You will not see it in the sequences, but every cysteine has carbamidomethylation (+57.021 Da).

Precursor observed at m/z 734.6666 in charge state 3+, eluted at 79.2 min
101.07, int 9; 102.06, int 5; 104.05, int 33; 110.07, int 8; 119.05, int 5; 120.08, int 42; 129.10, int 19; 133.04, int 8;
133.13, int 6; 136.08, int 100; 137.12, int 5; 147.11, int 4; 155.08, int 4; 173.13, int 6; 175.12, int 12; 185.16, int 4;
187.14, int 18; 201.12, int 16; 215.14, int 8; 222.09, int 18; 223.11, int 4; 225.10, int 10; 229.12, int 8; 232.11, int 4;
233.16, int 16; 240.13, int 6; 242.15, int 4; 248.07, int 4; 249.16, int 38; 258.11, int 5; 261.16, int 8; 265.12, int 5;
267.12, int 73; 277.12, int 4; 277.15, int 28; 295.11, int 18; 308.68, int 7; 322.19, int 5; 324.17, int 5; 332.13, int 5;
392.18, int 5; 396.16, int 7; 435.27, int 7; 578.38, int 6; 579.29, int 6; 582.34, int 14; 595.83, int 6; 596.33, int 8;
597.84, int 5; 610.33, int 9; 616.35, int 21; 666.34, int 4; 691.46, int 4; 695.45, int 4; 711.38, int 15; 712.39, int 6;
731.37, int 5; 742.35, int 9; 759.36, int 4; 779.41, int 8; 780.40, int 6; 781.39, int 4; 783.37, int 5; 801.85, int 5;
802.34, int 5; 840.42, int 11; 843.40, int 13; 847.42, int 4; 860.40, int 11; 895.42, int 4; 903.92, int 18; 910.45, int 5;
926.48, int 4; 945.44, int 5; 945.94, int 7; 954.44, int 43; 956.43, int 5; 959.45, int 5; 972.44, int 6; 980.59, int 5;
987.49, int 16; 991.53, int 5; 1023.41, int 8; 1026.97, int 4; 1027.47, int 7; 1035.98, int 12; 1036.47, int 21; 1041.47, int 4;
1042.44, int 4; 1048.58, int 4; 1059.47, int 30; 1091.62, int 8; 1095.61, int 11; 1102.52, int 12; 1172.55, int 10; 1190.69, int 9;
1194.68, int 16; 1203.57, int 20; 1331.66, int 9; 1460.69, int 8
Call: MYTSCVEKTDFEEFFLR (confident, 99%)
Modified residues: only the fixed ones; Molecular formula: C99H144N22O31S2; Monoisotopic mass: 2200.9809 Da; Backbone bonds with an ion: 14 of 16; From protein: Ubiquinol-cytochrome c reductase complex assembly factor 1 (UQCC1, Q9NVA1); Protein positions: 120-136; Organism: Homo sapiens
Assigned peaks:
imm(E): 102.06
imm(M): 104.05
imm(F): 120.08
imm(C(cam)): 133.04
imm(Y): 136.08
y1: 175.12
int. VE-28: 201.12
int. VE: 229.12
int. FL-28: 233.16
int. SC: 248.07
int. FL: 261.16
int. YT: 265.12
a2: 267.12
int. FE: 277.12
b2: 295.11
b3: 396.16
y3: 435.27
y4: 582.34
y10^2+: 666.34
y5: 711.38
y6: 840.42
y13^2+: 860.40
y14^2+: 903.92
y15-18^2+: 945.44
y15-17^2+: 945.94
y15^2+: 954.44
y7: 987.49
y16-18^2+: 1026.97
y16-17^2+: 1027.47
y16^2+: 1035.98
y16^2+ 13C: 1036.47
y8: 1102.52
y9: 1203.57
y10: 1331.66
y11: 1460.69

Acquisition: The origin of the sample is Homo sapiens. Digestion protease: trypsin. Fragmented by HCD.